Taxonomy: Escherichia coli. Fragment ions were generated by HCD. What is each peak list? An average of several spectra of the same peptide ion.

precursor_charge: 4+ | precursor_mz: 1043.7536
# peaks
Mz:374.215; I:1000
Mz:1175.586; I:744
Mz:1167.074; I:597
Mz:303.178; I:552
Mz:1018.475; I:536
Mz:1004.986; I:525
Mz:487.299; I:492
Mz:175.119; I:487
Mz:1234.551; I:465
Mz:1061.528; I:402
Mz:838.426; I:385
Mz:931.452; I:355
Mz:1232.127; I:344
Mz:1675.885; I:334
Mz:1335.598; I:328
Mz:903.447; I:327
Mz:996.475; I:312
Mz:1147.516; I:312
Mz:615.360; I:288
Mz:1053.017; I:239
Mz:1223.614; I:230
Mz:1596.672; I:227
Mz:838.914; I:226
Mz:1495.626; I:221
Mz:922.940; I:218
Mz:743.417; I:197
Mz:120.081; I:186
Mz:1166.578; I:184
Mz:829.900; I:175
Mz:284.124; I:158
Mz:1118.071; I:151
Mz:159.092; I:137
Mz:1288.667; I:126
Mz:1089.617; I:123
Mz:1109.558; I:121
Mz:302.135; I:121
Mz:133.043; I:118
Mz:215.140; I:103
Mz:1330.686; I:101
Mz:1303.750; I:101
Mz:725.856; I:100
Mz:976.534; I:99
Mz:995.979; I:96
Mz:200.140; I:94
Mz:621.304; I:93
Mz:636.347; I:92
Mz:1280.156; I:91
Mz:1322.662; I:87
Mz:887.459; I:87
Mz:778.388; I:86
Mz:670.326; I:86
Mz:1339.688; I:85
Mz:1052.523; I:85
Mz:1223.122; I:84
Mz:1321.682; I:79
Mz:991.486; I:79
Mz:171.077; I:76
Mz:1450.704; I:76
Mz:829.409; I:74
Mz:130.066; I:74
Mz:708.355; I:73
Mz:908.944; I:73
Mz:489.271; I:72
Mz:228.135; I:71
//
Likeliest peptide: QVASHINEETGRQPQWFILDLLTC[Carbamidomethyl]TSEDC[Carbamidomethyl]QQLAQR
Match confidence: 0.99
Modifications: carbamidomethylation on C24 and carbamidomethylation on C29
Chemical formula: C177H279N53O60S2
Calculated monoisotopic mass: 4170.9851 Da
Share of listed intensity explained: 81%
Backbone bonds with an ion: 22 of 34
Order not shown by the fragments: Q1-V2, A3-I6, N7-Q13, P14-W16
Peaks accounted for: 120.081 (imm. F), 133.043 (imm. C(cam)), 159.092 (imm. W), 175.119 (y1), 200.140 (a2), 215.140 (internal-LT), 228.135 (b2), 303.178 (y2), 374.215 (y3), 487.299 (y4), 489.271 (internal-FILD), 615.360 (y5), 621.304 (b16^3), 636.347 (b6), 670.326 (b17^3), 725.856 (b13^2), 743.417 (y6), 829.409 (b15-18^2), 829.900 (b15-17^2), 903.447 (y7), 922.940 (b16-17^2), 931.452 (b16^2), 995.979 (b17-18^2), 996.475 (b17-17^2), 1004.986 (b17^2), 1018.475 (y8), 1052.523 (b18-18^2), 1053.017 (b18-17^2), 1061.528 (b18^2), 1118.071 (b19^2), 1147.516 (y9), 1167.074 (b20-17^2), 1175.586 (b20^2), 1223.122 (b21-18^2), 1223.614 (b21-17^2), 1232.127 (b21^2), 1234.551 (y10), 1280.156 (b22-17^2), 1288.667 (b22^2), 1330.686 (b23-17^2), 1335.598 (y11), 1450.704 (b13), 1495.626 (y12), 1596.672 (y13)